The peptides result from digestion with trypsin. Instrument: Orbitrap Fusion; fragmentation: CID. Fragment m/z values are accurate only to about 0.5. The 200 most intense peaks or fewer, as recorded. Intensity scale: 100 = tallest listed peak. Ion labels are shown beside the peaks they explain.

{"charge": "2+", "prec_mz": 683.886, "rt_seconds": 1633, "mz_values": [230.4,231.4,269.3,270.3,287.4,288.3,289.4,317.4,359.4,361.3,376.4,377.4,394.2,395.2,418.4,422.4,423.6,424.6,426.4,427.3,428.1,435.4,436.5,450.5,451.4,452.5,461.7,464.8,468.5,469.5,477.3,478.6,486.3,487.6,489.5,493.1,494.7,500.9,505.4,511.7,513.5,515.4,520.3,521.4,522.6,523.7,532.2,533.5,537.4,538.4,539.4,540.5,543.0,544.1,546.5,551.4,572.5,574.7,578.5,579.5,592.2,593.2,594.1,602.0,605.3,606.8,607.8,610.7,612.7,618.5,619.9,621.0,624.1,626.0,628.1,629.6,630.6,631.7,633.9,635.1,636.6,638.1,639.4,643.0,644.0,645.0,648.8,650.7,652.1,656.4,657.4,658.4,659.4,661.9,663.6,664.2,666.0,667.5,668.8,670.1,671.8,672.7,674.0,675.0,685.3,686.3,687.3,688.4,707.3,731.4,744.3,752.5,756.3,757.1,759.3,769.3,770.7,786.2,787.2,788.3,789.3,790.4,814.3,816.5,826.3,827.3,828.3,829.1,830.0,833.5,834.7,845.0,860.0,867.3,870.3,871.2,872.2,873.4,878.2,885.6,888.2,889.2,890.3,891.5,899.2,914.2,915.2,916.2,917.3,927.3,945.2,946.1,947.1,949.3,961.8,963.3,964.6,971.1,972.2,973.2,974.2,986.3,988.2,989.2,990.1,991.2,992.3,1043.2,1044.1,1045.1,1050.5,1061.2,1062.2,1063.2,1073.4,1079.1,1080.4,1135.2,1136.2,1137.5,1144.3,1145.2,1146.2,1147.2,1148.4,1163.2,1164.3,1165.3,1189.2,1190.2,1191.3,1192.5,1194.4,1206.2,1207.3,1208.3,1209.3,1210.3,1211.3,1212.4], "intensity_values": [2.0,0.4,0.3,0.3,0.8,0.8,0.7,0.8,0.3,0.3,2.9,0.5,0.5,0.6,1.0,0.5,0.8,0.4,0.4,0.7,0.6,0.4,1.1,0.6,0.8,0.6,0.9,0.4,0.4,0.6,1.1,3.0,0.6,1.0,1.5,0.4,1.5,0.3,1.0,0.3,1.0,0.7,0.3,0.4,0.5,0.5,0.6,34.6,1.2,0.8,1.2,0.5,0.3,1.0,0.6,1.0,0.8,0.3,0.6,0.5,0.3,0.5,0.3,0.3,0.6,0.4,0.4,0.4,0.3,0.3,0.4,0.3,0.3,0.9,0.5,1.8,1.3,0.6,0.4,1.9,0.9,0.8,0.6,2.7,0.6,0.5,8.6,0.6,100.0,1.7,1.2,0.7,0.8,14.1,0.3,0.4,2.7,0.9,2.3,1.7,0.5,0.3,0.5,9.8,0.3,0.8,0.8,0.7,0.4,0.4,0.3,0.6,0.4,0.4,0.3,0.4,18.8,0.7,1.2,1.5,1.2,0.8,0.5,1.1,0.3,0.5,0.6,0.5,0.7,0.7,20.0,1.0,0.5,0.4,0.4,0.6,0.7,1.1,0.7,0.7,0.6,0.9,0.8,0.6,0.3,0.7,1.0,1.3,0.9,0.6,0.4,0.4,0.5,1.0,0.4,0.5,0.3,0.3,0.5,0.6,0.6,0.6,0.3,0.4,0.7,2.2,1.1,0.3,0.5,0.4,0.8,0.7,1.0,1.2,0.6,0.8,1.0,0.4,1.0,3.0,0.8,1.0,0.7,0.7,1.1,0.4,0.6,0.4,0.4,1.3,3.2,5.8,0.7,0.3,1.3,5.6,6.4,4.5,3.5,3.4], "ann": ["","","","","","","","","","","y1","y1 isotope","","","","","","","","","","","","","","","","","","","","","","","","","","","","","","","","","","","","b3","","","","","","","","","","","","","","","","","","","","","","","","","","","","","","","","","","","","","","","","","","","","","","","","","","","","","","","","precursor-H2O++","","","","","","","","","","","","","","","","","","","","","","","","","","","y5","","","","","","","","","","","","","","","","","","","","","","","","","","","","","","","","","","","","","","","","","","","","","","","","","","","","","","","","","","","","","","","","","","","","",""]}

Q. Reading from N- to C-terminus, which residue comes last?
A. Lysine (K)

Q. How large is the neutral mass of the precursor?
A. Evaluating 2 × (m/z − 1.00728) gives 1365.757 Da.

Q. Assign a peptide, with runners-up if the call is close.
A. (+229.16)-STDPTM(+15.99)IK(+229.16) [high, 98%]